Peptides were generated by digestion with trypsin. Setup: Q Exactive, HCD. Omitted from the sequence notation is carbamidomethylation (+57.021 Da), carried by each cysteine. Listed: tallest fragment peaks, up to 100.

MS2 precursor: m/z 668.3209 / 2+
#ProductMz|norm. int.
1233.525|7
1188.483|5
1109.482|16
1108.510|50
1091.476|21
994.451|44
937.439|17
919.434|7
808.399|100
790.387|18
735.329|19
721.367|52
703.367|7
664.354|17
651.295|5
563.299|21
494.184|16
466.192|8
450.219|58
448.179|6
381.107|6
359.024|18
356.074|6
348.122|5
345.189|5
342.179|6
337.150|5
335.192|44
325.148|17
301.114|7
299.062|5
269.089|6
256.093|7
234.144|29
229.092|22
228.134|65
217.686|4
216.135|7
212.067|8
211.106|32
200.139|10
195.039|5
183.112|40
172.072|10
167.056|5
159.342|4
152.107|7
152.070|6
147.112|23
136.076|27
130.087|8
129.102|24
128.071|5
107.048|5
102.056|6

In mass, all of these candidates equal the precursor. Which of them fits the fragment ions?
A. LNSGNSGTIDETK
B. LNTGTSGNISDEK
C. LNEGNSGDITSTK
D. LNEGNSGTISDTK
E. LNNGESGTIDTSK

E, sequence LNNGESGTIDTSK. How many b and y ions match? 3 for A, 3 for B, 7 for C, 8 for D and 13 for E.

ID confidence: confident
Peak annotations: 147.112: y1 +K | 234.144: y2 +S | 335.192: y3 +T | 450.219: y4 +D | 563.299: y5 +I | 664.354: y6 +T | 721.367: y7 +G | 808.399: y8 +S | 937.439: y9 +E | 994.451: y10 +G | 1108.510: y11 +N | 228.134: b2 +LN | 342.179: b3 +N | 129.102: y1-18 | 130.087: y1-17 | 216.135: y2-18 | 703.367: y7-18 | 790.387: y8-18 | 919.434: y9-18 | 1091.476: y11-17 | 211.106: b2-17 | 325.148: b3-17 | 200.139: a2 | 172.072: int. NG | 229.092: int. NN | 301.114: int. NGE | 102.056: Imm-E